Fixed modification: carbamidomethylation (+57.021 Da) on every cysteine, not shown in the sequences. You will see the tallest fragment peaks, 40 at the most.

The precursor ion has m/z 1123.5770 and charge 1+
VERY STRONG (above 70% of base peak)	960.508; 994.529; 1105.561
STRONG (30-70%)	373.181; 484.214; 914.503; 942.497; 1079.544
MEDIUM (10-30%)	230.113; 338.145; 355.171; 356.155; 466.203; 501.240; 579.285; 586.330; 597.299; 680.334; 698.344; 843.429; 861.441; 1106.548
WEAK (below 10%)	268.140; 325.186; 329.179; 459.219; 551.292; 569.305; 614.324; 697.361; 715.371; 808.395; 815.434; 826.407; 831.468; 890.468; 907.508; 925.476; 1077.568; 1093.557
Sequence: ESRQITQVY, probability 0.99
Mods: none
Precursor error: +2.5 ppm
Share of listed intensity explained: 63%
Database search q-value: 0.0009
Annotated peaks: {"internal TQ": 230.113, "internal TQV": 329.179, "b3": 373.181, "b4-NH3": 484.214, "b4": 501.240, "a5": 586.330, "b5-NH3": 597.299, "b5": 614.324, "b6-H2O": 697.361, "b6-NH3": 698.344, "b6": 715.371, "a7": 815.434, "b7-NH3": 826.407, "b7": 843.429, "y7-NH3": 890.468, "a8": 914.503, "b8-NH3": 925.476, "b8": 942.497, "y8": 994.529, "prec-H2O": 1105.561, "prec-NH3": 1106.548}

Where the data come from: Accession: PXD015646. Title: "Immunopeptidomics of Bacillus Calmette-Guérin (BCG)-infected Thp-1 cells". Sample details: organism: Homo sapiens infected with Mycobacterium bovis BCG; strain: THP-1; material: macrophage-like cells (PMA-differentiated); treatment: infection with BCG-GFP; extract: HLA class I-bound peptides (W6/32 immunoprecipitation); fraction: pooled even HPLC fractions. A protease was not used on the sample before the peptides were measured. Which instrument? Orbitrap Fusion Lumos.